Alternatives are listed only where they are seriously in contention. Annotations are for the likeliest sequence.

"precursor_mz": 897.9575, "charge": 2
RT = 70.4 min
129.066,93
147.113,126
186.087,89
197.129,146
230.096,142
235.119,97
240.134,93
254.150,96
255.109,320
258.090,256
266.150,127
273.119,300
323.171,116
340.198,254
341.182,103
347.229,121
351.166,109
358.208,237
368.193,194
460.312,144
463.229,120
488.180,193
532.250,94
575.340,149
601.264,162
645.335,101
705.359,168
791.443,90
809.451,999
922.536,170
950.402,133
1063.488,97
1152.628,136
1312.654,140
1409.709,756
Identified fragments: 147.113 is y1, 347.229 is y3, 460.312 is y4, 575.340 is y5, 809.451 is y7, 922.536 is y8, 1152.628 is y10, 1312.654 is y11, 1409.709 is y12, 705.359 is y12^2, 129.066 is b2, 186.087 is b3, 273.119 is b4, 791.443 is y7-H2O, 255.109 is b4-H2O, 368.193 is b5-H2O, 230.096 is internal PC[Carbamidomethyl]-CO, 235.119 is internal PH, 258.090 is internal PC[Carbamidomethyl], 463.229 is internal LPHD, 488.180 is internal PC[Carbamidomethyl]TE, 601.264 is internal PC[Carbamidomethyl]TEL
Possible peptides:
  GAGSLPC[Carbamidomethyl]TELPHDLSLK (confident, 99%)
Mods: carbamidomethylation on C7 | Elemental formula: C77H127N21O26S | Theoretical neutral mass: 1793.8982 Da | Precursor error: +1.3 ppm | Explained intensity: 74% | Bonds covered: 12 of 16 | Protein match: Reticulon-4 (RTN4, Q9NQC3) | Taxon: Homo sapiens | Neutral mass: 1793.900 Da | Stretches of unproven order: G1-A2, T8-E9, P11-H12, S15-L16

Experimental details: Taxon: Homo sapiens. Sample conditions: clinical group: histologically normal; time: fetal; material: brain; extract: basic reversed-phase peptide fractionation; method: basic reversed-phase fractionation, LTQ Orbitrap Elite; fraction: 05. Peptides were fragmented with HCD.